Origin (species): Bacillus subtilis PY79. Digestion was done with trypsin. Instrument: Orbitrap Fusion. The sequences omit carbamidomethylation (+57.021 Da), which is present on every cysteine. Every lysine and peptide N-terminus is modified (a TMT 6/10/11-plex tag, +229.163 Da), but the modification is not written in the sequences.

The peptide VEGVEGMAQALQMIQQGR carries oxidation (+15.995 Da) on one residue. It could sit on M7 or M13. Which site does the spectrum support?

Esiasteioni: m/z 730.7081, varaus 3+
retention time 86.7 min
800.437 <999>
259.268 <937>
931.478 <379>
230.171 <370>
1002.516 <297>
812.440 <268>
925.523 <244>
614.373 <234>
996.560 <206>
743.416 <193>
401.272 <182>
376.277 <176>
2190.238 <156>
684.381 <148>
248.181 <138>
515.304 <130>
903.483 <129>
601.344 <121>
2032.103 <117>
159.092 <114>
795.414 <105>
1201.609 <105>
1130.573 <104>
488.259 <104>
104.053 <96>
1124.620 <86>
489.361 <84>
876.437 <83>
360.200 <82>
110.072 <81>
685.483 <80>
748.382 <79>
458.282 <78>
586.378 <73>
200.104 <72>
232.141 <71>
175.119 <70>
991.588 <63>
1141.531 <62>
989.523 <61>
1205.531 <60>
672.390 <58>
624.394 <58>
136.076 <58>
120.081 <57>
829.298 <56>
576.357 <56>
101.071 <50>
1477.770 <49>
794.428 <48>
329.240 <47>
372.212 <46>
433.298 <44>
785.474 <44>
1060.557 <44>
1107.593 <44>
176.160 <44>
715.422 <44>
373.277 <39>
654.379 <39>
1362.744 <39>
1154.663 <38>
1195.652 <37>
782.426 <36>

The site that agrees with b7 at 931.478, b8 at 1002.516 and b10 at 1201.609 is M13 and not M7. site: M13 | peptide: VEGVEGMAQALQM[Oxidation]IQQGR.

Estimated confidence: 90%
Matched peaks: [(175.119, "y1 +R"), (232.141, "y2 +G"), (360.200, "y3 +Q"), (488.259, "y4 +Q"), (601.344, "y5 +I"), (748.382, "y6 +M[Oxidation]"), (876.437, "y7 +Q"), (989.523, "y8 +L"), (1060.557, "y9 +A"), (329.240, "b1 +V"), (458.282, "b2 +E"), (515.304, "b3 +G"), (614.373, "b4 +V"), (743.416, "b5 +E"), (800.437, "b6 +G"), (931.478, "b7 +M"), (1002.516, "b8 +A"), (1130.573, "b9 +Q"), (1201.609, "b10 +A"), (684.381, "y6-CH4SO"), (812.440, "y7-CH4SO"), (925.523, "y8-CH4SO"), (996.560, "y9-CH4SO"), (1124.620, "y10-CH4SO"), (1195.652, "y11-CH4SO"), (782.426, "b6-H2O"), (586.378, "a4"), (715.422, "a5"), (903.483, "a7"), (200.104, "internal AQ"), (101.071, "Imm-Q"), (104.053, "Imm-M"), (230.171, "tag ion")]